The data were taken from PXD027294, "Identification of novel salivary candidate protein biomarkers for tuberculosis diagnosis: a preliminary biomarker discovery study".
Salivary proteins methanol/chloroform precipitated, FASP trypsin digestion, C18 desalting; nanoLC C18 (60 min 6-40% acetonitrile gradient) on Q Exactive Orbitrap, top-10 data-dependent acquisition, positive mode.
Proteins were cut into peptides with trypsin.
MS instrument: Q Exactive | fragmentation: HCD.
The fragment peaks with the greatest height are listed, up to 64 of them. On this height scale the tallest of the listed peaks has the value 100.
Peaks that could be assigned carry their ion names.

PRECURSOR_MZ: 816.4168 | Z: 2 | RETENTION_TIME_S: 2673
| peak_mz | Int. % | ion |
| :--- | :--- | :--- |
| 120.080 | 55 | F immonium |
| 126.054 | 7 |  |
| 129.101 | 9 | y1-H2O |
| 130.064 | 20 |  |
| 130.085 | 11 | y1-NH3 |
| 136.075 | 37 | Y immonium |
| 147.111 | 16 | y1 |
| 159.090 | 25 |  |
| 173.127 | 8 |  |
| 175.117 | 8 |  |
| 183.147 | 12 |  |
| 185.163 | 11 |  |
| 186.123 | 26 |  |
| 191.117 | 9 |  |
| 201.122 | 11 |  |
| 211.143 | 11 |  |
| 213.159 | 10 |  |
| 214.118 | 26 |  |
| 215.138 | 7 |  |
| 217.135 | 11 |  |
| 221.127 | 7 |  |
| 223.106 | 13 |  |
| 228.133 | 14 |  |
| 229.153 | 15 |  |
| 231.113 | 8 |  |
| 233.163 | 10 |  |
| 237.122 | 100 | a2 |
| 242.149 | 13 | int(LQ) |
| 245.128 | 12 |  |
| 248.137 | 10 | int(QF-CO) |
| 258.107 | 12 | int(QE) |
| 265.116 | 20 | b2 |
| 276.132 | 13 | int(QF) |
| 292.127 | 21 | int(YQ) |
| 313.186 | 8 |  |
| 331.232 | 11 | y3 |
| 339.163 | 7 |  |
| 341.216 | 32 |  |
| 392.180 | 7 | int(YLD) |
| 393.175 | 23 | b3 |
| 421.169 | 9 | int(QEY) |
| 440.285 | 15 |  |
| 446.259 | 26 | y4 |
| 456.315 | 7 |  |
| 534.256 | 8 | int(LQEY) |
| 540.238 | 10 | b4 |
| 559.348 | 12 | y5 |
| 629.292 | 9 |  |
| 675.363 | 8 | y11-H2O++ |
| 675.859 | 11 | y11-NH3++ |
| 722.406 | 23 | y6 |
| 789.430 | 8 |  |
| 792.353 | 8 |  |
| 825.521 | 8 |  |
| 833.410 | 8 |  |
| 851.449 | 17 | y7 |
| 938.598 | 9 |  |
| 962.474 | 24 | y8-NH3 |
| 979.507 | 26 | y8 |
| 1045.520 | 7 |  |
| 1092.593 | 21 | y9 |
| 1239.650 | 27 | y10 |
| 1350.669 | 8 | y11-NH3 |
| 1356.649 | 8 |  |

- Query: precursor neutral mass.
  The m/z less the proton mass (1.00728), all multiplied by 2, is 1630.819 Da.

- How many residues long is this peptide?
  Residues: 13.

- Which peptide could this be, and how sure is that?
  TYQFLQEYLDAIK, 99%

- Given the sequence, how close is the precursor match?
  The m/z calculates to 816.4194, so the error is -3.2 ppm.